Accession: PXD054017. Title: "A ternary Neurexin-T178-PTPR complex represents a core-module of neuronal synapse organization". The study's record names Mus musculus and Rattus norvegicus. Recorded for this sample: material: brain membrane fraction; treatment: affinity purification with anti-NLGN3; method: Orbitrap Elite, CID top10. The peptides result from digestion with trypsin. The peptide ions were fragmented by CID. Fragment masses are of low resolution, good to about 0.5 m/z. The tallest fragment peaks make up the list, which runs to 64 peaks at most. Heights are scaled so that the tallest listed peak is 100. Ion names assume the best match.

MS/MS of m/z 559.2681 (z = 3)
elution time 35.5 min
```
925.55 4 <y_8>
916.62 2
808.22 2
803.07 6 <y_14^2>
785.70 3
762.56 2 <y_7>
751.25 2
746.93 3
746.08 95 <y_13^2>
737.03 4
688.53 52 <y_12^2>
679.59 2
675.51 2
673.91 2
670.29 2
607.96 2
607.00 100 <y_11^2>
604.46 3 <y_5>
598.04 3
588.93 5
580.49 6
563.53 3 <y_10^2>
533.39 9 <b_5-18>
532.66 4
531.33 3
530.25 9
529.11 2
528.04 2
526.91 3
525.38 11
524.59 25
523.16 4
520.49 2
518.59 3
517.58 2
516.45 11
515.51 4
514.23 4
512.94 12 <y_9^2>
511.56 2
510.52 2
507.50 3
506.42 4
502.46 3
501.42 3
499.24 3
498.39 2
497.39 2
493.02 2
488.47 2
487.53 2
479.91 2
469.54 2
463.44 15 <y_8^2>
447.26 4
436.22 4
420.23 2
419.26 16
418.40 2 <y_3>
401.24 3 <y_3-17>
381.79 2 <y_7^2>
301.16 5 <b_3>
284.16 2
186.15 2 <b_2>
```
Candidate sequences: {"ANDYSTVYSASVKDR": "99%"}
Mods: none; Chemical formula: C71H110N20O27; Error: -1.5 ppm; Explained intensity: 63%; Cleavages seen: 10 of 14; Order taken from the database: S9-A10, S11-V12, K13-R15